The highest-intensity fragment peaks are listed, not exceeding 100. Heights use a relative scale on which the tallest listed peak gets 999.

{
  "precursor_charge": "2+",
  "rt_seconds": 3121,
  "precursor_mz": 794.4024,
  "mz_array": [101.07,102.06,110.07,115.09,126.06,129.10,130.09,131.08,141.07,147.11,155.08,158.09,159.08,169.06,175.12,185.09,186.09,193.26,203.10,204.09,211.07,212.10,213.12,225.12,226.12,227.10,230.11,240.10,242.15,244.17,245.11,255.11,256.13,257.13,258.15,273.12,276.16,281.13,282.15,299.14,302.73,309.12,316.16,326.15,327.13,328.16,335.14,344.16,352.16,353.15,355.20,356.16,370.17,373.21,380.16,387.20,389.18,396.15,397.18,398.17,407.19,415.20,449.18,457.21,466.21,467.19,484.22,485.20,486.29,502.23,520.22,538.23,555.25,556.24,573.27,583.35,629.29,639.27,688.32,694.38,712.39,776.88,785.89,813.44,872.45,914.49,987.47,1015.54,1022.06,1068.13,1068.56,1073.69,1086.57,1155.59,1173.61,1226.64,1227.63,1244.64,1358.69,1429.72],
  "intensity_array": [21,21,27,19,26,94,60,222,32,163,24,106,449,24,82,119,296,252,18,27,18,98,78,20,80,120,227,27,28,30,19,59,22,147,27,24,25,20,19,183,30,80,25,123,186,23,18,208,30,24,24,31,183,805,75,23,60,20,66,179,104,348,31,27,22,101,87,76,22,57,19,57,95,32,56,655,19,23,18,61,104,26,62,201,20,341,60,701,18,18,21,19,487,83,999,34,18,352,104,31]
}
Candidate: SAANASATTTEPLPEK
Confidence: high, 99%
Modifications: none; Molecular formula: C66H110N18O27; Mass error: +7.2 ppm; Source protein: Tumor protein D52 (TPD52, P55327); Protein positions: 204-219; Protein's organism: Homo sapiens; Neutral mass: 1586.790 Da
Peak labels: 147.11 = y1 +K, 276.16 = y2 +E, 373.21 = y3 +P, 486.29 = y4 +L, 583.35 = y5 +P, 712.39 = y6 +E, 813.44 = y7 +T, 914.49 = y8 +T, 1015.54 = y9 +T, 1086.57 = y10 +A, 1173.61 = y11 +S, 1244.64 = y12 +A, 1358.69 = y13 +N, 1429.72 = y14 +A, 159.08 = b2 +SA, 230.11 = b3 +A, 344.16 = b4 +N, 415.20 = b5 +A, 502.23 = b6 +S, 573.27 = b7 +A, 129.10 = y1-H2O, 130.09 = y1-NH3, 258.15 = y2-H2O, 355.20 = y3-H2O, 694.38 = y6-H2O, 1068.56 = y10-H2O, 1155.59 = y11-H2O, 1226.64 = y12-H2O, 1227.63 = y12-NH3, 141.07 = b2-H2O, 212.10 = b3-H2O, 326.15 = b4-H2O, 327.13 = b4-NH3, 397.18 = b5-H2O, 398.17 = b5-NH3, 484.22 = b6-H2O, 485.20 = b6-NH3, 555.25 = b7-H2O, 556.24 = b7-NH3, 131.08 = a2, 316.16 = a4, 387.20 = a5, 785.89 = precursor-NH3++, 158.09 = AN-CO internal, 185.09 = TT-H2O internal, 186.09 = AN internal, 203.10 = TT internal, 227.10 = EP internal, 255.11 = NAS-H2O internal, 257.13 = AAN internal, 273.12 = NAS internal, 328.16 = AANA internal, 102.06 = immonium E

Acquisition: The sample originates from Homo sapiens. Sample details: material: saliva; clinical group: healthy; fraction: 6. Frag. method: HCD.